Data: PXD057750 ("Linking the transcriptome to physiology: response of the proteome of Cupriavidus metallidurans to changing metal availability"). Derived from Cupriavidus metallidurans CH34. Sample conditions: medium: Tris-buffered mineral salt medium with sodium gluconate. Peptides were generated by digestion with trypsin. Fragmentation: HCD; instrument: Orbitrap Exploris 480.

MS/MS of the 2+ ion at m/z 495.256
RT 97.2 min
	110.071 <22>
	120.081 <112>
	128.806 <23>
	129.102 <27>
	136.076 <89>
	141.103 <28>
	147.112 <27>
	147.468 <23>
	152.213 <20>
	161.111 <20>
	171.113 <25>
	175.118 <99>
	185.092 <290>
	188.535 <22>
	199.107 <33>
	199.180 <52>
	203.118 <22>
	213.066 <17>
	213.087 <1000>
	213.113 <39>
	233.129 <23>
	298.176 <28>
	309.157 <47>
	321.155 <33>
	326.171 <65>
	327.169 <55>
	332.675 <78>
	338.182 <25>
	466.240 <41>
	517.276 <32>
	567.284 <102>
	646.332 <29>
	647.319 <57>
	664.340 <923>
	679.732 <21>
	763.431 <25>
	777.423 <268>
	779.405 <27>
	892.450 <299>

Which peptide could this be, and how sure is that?
PDLPTQYR (confident)

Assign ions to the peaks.
b2 (213.087); y5 (664.340); y7 (892.450); a2 (185.092); y6 (777.423); y4 (567.284); y1 (175.118); immonium Y (136.076); y5^2 (332.675); b3 (326.171); y5-NH3 (647.319); y3 (466.240); int. PT (199.107); y2-NH3 (321.155); y5-H2O (646.332); a3 (298.176); int. PT-CO (171.113); y2 (338.182)

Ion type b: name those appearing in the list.
b2 and b3.

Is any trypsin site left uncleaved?
The peptide contains none.

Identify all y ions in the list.
y1, y2, y3, y4, y5, y6 and y7.

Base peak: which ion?
The peak at m/z 213.087 is the ion b2, which here means the first 2 residues (PD), charge 1+.